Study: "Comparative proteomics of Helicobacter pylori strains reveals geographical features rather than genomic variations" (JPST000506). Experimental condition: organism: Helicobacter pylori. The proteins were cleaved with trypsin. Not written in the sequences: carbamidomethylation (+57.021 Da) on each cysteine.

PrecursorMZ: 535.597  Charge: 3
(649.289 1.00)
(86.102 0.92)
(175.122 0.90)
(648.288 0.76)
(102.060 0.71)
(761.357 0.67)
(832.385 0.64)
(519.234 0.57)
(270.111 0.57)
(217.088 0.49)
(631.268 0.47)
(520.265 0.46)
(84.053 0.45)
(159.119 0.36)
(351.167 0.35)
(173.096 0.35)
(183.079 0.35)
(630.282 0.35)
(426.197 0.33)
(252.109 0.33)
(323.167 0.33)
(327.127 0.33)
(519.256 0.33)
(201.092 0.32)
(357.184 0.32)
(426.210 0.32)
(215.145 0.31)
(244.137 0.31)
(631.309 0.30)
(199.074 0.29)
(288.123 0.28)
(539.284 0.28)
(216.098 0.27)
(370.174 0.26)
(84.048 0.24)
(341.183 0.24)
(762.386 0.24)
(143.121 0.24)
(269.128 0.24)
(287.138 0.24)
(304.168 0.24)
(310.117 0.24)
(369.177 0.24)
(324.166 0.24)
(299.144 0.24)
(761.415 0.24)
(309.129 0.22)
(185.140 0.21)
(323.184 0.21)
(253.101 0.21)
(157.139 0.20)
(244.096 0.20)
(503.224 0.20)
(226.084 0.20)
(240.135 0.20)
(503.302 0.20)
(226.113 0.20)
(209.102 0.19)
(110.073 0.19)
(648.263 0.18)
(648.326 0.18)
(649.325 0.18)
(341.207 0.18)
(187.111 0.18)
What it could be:
* EASVGLSEAIENTER | 99%
Modifications: none; Molecular formula: C65H109N19O28; Monoisotopic mass: 1603.7689 Da; Share of listed intensity explained: 40%; Bonds covered: 8 of 14; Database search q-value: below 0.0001; Protein: Valine--tRNA ligase (valS, A0A7K1P145); Protein's organism: Helicobacter pylori; Order not fixed by the main ion series: E1-A2, V4-E8, N12-T13
Fragment ions: {"84.048": "imm. E-H2O", "102.060": "a1", "173.096": "a2", "175.122": "y1", "183.079": "b2-H2O", "201.092": "b2", "270.111": "b3-H2O", "287.138": "y2-NH3", "288.123": "b3", "304.168": "y2", "357.184": "int(IEN)", "369.177": "b4-H2O", "426.197": "b5-H2O", "519.256": "y4", "539.284": "b6-H2O", "630.282": "y5-H2O", "631.268": "y5-NH3", "648.288": "y5", "761.357": "y6", "832.385": "y7"}